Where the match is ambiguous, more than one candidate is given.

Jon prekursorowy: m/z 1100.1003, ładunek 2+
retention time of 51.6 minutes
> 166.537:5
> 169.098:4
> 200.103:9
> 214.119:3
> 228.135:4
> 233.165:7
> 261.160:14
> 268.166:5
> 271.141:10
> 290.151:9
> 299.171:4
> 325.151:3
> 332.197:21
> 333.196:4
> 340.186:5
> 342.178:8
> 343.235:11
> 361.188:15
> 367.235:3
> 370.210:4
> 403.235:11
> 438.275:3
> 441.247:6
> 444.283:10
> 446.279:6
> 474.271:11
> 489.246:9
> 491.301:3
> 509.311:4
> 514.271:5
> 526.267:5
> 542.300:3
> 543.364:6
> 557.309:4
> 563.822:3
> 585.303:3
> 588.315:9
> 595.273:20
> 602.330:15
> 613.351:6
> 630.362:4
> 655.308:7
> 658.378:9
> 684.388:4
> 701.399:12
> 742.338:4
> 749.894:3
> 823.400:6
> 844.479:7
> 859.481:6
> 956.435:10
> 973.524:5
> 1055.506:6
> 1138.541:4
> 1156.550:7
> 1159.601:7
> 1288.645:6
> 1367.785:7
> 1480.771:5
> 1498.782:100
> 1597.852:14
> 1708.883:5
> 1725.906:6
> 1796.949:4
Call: IFAAAKVPIEWESVDVTPVK (0.90)
Modified residues: none
Elemental formula: C104H163N23O29
Monoisotopic mass: 2198.1987 Da
Explained intensity: 54%
From protein: Isocitrate dehydrogenase [NAD] subunit, mitochondrial (GEV33_013194, A0A8J6H7N2)
Location: 77-96
Observed mass: 2198.186 Da
Marked peaks:
> 166.537:5 none
> 169.098:4 none
> 200.103:9 none
> 214.119:3 int(AAA)
> 228.135:4 none
> 233.165:7 a2
> 261.160:14 b2
> 268.166:5 none
> 271.141:10 none
> 290.151:9 int(FAA)
> 299.171:4 none
> 325.151:3 none
> 332.197:21 b3
> 333.196:4 none
> 340.186:5 int(PIE)
> 342.178:8 none
> 343.235:11 y3
> 361.188:15 int(FAAA)
> 367.235:3 none
> 370.210:4 none
> 403.235:11 b4
> 438.275:3 none
> 441.247:6 none
> 444.283:10 y4
> 446.279:6 a5
> 474.271:11 b5
> 489.246:9 none
> 491.301:3 none
> 509.311:4 none
> 514.271:5 none
> 526.267:5 int(PIEW)
> 542.300:3 none
> 543.364:6 none
> 557.309:4 none
> 563.822:3 none
> 585.303:3 none
> 588.315:9 none
> 595.273:20 none
> 602.330:15 none
> 613.351:6 none
> 630.362:4 none
> 655.308:7 int(PIEWE)
> 658.378:9 y6
> 684.388:4 none
> 701.399:12 none
> 742.338:4 int(PIEWES)
> 749.894:3 y13^2
> 823.400:6 none
> 844.479:7 y8
> 859.481:6 none
> 956.435:10 none
> 973.524:5 y9
> 1055.506:6 none
> 1138.541:4 none
> 1156.550:7 none
> 1159.601:7 y10
> 1288.645:6 y11
> 1367.785:7 none
> 1480.771:5 y13-H2O
> 1498.782:100 y13
> 1597.852:14 y14
> 1708.883:5 none
> 1725.906:6 none
> 1796.949:4 none

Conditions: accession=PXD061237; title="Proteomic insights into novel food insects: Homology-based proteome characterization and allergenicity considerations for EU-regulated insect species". Sample conditions: material: dried whole insect powder. Digestion: trypsin. Which instrument? Q Exactive HF.